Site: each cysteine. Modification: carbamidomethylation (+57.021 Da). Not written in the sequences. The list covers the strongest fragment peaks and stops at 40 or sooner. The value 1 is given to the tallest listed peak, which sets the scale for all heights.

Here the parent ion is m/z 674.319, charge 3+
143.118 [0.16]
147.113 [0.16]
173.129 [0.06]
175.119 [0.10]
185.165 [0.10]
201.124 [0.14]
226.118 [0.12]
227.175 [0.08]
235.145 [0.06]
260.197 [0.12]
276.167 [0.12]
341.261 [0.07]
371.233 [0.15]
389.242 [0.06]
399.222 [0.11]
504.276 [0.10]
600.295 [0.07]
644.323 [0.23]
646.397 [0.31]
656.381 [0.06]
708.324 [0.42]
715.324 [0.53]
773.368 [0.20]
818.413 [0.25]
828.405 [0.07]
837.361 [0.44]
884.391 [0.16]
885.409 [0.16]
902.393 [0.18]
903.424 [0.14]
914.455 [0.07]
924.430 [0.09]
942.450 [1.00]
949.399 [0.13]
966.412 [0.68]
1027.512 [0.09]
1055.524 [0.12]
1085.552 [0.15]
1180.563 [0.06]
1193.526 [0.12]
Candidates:
- KEGGVEDIGGIEEGM(ox)DELK [99%]
PTMs: oxidation on M15 | Formula: C83H137N21O35S | Bond coverage: 11 of 18 | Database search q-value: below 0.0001 | Protein match: Zn(2)-C6 fungal-type domain-containing protein (SMACR_06697, A0A8S8ZH49) | Protein positions: 736-754 | Protein's organism: Sordaria macrospora | Neutral mass: 2019.935 Da | Residues whose order the peaks leave open: K1-E6, G14-M15
Marked peaks: 942.450 is b10, 966.412 is y8, 715.324 is b7, 837.361 is y7, 708.324 is y6, 644.323 is y6-CH4SO, 773.368 is y7-CH4SO, 147.113 is y1, 371.233 is y3-H2O, 949.399 is y8-NH3, 260.197 is y2, 1055.524 is b11, 1193.526 is y11, 504.276 is y4, 924.430 is b10-H2O, 600.295 is b6, 914.455 is a10, 828.405 is b8, 389.242 is y3

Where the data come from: The specimen is from Sordaria macrospora. Recorded for this sample: strain: R19027 (wild type); genotype: wild type; genome: PRJNA391581; material: mycelium; time: 7 days; medium: BMM liquid medium; method: trypsin digestion, pH 8. Enzyme: trypsin.